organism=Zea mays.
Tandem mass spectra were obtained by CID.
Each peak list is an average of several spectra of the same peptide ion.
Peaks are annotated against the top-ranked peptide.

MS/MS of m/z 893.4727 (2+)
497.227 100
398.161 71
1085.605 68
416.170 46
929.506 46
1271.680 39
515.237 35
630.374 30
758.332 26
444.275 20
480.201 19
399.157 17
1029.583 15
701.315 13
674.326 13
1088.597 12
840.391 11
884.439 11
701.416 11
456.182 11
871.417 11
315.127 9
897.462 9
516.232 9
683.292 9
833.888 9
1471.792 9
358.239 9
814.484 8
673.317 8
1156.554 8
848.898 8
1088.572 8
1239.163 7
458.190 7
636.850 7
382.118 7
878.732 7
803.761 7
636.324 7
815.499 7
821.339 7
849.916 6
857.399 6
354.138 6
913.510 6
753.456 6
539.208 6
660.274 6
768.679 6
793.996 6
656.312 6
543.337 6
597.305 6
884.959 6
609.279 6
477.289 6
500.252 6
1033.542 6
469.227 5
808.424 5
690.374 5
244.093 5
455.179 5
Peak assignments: 244.093 (b2) | 315.127 (b3) | 398.161 (b4-H2O) | 399.157 (b4-H2O iso1) | 416.170 (b4) | 444.275 (y4) | 458.190 (int. WGVD) | 497.227 (b5-H2O) | 515.237 (b5) | 516.232 (b5 iso1) | 543.337 (y5) | 630.374 (y6) | 673.317 (a6) | 683.292 (b6-H2O) | 701.315 (b6) | 701.416 (y7) | 758.332 (b7) | 814.484 (y8) | 815.499 (y8 iso1) | 840.391 (b8-NH3) | 857.399 (b8) | 884.439 (parent-H2O²⁺) | 884.959 (parent-NH3²⁺) | 929.506 (y9) | 1085.605 (y11) | 1156.554 (b11) | 1271.680 (y12) | 1471.792 (y14)
Best match: NEATVWGVDLASVSPLK
Confidence in the match: 0.99
Modifications: none
Calculated monoisotopic mass: 1784.9309 Da
Matched intensity: 70%
Cleavages seen: 12 of 16
Protein: Bifunctional TENA2 protein (TENA2, B6TPF2)
Protein positions: 97-113
Protein's organism: Zea mays
Order taken from the database: N1-E2, S14-K17